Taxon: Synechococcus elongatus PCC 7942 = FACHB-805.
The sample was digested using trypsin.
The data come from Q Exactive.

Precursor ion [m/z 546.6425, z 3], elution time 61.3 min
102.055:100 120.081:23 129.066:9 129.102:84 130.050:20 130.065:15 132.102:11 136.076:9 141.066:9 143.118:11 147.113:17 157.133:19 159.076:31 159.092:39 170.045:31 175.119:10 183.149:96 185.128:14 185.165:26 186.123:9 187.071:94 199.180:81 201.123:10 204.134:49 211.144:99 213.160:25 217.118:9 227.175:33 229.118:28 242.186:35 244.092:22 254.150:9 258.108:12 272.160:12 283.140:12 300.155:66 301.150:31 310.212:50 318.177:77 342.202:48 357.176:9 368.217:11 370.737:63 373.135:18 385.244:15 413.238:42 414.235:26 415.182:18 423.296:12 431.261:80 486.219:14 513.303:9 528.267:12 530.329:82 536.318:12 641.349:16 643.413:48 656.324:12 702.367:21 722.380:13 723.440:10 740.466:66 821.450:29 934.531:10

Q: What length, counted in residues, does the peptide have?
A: 16 amino acid residues.

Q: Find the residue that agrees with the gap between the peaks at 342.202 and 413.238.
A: Gap: 71.036 | Match: alanine (A) | Residue mass: 71.037

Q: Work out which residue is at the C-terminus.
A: The residue is lysine (K).

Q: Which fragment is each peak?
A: 147.11 y1, 204.13 y2, 318.18 y3, 431.26 y4, 530.33 y5, 643.41 y6, 740.47 y7, 370.74 y7++, 227.18 b2, 342.20 b3, 413.24 b4, 641.35 b6, 129.10 y1-H2O, 186.12 y2-H2O, 301.15 y3-NH3, 414.24 y4-NH3, 513.30 y5-NH3, 723.44 y7-NH3, 199.18 a2, 385.24 a4, 244.09 internal DAG, 258.11 internal AGE, 300.16 internal LDA, 310.21 internal PLV, 357.18 internal IDAG, 373.14 internal DAGE, 415.18 internal DAID, 423.30 internal PLVL, 102.06 Imm-E

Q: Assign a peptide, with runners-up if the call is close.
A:
#1 LLDAIDAGEPLVLNGK [99%]

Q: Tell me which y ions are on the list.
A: y1, y2, y3, y4, y5, y6 and y7.

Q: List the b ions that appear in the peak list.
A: b2, b3, b4 and b6.